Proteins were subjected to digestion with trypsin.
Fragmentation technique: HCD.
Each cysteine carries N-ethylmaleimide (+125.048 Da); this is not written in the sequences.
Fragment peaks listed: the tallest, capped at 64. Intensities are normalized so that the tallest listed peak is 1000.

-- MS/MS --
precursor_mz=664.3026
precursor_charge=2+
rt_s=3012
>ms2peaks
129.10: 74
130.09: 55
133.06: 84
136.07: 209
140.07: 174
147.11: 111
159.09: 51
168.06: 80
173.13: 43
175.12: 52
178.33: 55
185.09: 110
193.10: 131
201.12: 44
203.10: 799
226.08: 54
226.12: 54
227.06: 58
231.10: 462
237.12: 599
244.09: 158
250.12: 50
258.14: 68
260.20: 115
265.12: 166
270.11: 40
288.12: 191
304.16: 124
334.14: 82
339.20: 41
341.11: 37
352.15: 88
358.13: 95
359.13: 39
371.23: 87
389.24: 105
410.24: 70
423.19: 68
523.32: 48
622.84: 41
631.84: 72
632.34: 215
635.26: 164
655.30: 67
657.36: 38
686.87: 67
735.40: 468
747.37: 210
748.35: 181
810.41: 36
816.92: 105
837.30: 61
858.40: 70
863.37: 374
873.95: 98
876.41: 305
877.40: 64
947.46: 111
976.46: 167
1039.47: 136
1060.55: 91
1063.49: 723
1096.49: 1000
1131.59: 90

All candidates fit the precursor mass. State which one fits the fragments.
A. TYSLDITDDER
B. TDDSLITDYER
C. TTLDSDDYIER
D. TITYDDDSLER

A.

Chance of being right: 99%
Peak identities:
* 136.07 = imm Y
* 175.12 = y1
* 237.12 = a2
* 265.12 = b2
* 304.16 = y2
* 334.14 = b3-H2O
* 352.15 = b3
* 423.19 = y7-H2O++
* 635.26 = y5
* 655.30 = precursor-H2O++
* 748.35 = y6
* 863.37 = y7
* 976.46 = y8
* 1063.49 = y9